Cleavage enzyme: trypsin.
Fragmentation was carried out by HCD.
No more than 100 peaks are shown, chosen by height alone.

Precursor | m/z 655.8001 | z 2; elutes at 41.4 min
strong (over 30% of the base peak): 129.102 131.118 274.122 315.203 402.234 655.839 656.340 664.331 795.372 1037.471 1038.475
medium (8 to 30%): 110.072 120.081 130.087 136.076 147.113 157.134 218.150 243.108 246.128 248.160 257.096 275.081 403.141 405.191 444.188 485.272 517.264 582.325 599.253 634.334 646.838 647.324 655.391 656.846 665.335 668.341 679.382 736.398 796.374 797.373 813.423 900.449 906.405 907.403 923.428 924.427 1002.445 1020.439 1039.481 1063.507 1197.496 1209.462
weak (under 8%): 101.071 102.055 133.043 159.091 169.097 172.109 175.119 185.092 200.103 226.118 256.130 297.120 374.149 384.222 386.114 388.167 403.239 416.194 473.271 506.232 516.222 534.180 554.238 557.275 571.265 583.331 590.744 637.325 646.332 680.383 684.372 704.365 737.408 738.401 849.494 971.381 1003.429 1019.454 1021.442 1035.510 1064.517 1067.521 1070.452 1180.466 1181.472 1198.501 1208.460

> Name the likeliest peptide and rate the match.
LC[Carbamidomethyl]NQMFDSPAK - 0.99

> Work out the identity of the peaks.
immonium Q at 101.071, immonium F at 120.081, y(1)-H2O at 129.102, y(1)-NH3 at 130.087, immonium C(cam) at 133.043, y(1) at 147.113, internal PA at 169.097, internal SP at 185.092, y(2) at 218.150, internal NQ at 243.108, a(2) at 246.128, internal SPA at 256.130, b(2) at 274.122, internal C[Carbamidomethyl]N at 275.081, y(3) at 315.203, internal NQM at 374.149, y(4)-H2O at 384.222, b(3) at 388.167, y(4) at 402.234, internal C[Carbamidomethyl]NQ at 403.141, y(4) iso1 at 403.239, b(4) at 516.222, y(5) at 517.264, internal C[Carbamidomethyl]NQM at 534.180, y(10)-NH3(2+) at 590.744, y(10)(2+) at 599.253, y(6) at 664.331, y(6) iso1 at 665.335, y(7) at 795.372, y(7) iso1 at 796.374, y(7) iso2 at 797.373, y(8)-NH3 at 906.405, y(8)-NH3 iso1 at 907.403, y(8) at 923.428, y(8) iso1 at 924.427, y(9)-H2O at 1019.454, y(9)-NH3 at 1020.439, y(9)-NH3 iso1 at 1021.442, y(9) at 1037.471, y(9) iso1 at 1038.475, y(9) iso2 at 1039.481, y(10)-NH3 at 1180.466, y(10)-NH3 iso1 at 1181.472, y(10) at 1197.496, y(10) iso1 at 1198.501

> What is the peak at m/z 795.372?
Peak m/z 795.372 -> y(7): the last 7 residues (MFDSPAK), charge 1+.

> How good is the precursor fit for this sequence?
That is an error of +4.7 ppm, since the calculated m/z is 655.7970.